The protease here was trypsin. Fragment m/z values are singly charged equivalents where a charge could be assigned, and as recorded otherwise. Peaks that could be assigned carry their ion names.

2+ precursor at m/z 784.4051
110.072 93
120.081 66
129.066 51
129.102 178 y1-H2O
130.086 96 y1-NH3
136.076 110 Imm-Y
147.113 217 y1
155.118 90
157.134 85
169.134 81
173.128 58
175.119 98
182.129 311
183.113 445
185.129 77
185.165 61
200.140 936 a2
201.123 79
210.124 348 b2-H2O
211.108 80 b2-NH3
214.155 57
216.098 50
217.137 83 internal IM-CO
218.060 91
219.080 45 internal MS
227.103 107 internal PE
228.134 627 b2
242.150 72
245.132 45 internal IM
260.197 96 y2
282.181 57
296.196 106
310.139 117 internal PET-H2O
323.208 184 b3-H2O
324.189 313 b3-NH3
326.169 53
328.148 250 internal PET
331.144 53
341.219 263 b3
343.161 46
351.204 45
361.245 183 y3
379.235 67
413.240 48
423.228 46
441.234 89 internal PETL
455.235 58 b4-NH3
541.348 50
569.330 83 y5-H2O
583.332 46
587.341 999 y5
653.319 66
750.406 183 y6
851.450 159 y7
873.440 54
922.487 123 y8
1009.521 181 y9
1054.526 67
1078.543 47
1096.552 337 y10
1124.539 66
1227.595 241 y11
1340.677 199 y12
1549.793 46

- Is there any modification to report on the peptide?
  No reportable modification.

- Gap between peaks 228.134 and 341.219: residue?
  Peak-to-peak difference 113.085; matches leucine or isoleucine (L/I), residue mass 113.084.

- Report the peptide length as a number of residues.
  It contains 14 residues.

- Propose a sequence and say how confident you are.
  1. QVIMSSATYPETLK | almost certain

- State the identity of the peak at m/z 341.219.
  m/z 341.219 corresponds to b3, i.e. the first 3 residues (QVI), charge 1+.

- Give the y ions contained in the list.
  y1, y2, y3, y5, y6, y7, y8, y9, y10, y11 and y12.

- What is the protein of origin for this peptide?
  RNA helicase (LOC118272803, A0A9R0D9H1, Spodoptera frugiperda), residues 240 to 253 (other genes whose proteins hold it: 1).

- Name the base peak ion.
  m/z 587.341, ion y5, the last 5 residues (PETLK), charge 1+.